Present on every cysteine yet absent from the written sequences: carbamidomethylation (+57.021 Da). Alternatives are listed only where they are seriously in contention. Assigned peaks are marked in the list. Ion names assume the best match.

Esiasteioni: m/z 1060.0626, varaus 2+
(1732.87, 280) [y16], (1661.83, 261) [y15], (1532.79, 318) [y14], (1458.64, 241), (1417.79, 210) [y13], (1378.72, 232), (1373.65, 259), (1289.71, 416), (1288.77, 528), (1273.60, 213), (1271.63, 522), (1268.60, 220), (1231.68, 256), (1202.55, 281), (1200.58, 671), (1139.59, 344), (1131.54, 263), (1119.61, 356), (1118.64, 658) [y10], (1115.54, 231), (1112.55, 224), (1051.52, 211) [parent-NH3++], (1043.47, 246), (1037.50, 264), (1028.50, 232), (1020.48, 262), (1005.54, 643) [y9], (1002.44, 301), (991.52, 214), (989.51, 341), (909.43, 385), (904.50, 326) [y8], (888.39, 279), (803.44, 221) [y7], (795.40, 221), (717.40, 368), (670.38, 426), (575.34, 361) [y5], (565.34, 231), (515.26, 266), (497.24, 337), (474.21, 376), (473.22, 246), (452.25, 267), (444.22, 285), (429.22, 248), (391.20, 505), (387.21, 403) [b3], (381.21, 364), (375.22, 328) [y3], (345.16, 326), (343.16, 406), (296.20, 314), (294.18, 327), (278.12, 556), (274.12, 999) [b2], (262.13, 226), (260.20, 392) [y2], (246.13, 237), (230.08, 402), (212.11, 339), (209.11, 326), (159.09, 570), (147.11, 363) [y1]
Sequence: ICLAEDEGLLTTDISIDLK
ID confidence: 0.99
PTMs: only the fixed ones
Calculated monoisotopic mass: 2118.0766 Da
Bonds covered: 13 of 18
Taxon: Homo sapiens
Order taken from the database: I1-C2, E7-L9, D13-I14, S15-I16

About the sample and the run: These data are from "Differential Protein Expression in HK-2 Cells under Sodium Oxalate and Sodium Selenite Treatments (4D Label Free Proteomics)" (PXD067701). Sample origin: Homo sapiens. Urea lysis, FASP trypsin digestion; nanoLC (EASY nLC 1200, 30 cm C18, 150 min gradient) on Q Exactive HF-X, data-dependent acquisition, HCD top 60. Sample conditions: strain: HK-2; material: cells; treatment: sodium oxalate. Digestion protease: trypsin. Peptides were fragmented with HCD.